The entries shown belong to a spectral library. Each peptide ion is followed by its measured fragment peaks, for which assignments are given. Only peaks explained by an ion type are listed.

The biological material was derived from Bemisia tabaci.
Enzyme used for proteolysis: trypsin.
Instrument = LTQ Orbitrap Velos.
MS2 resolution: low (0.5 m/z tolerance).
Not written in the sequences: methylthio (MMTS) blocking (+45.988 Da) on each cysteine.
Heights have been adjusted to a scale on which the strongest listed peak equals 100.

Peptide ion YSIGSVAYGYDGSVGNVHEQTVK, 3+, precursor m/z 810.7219
480.28 4 a5+
660.39 7 b7-H2O+
685.47 5 y13++
727.61 36 y21+++
767.08 11 y14++
795.48 63 y15++
877.07 62 y16++
912.52 100 y17++
962.02 26 y18++
1005.57 24 y19++
1025.05 8 y20-H2O++
1034.09 81 y20++
1090.61 19 y21++
1142.49 5 b22++
Assignment confidence: 99%

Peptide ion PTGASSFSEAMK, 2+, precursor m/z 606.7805
199.08 10 b2+
558.31 10 y11++
565.28 13 y5+
597.60 100 precursor-H2O++
712.32 18 y6+
799.36 30 y7+
886.35 59 y8+
887.37 15 y8+ isotope
957.35 11 y9+
1014.32 96 y10+
1015.29 26 y10+ isotope
1115.39 30 y11+
1116.36 10 y11+ isotope
Assignment confidence: 99%

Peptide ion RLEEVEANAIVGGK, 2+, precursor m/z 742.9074
261.15 29 y3+
473.34 16 y5+
506.79 100 b9++
528.18 24 b4+
544.27 14 y6+
627.30 19 b5+
728.34 15 a6+
729.45 19 y8+
734.19 81 precursor-H2O++
756.33 31 b6+
827.32 16 b7+
858.32 16 y9+
941.38 16 b8+
957.41 22 y10+
1012.31 71 b9+
1013.31 34 b9+ isotope
1086.29 14 y11+
1097.41 18 a10+
1125.43 87 b10+
1126.42 43 b10+ isotope
1196.57 16 a11+
1224.48 95 b11+
1225.45 53 b11+ isotope
1281.49 31 b12+
1282.55 16 b12+ isotope
1338.54 24 b13+
1339.53 20 b13+ isotope
Assignment confidence: 99%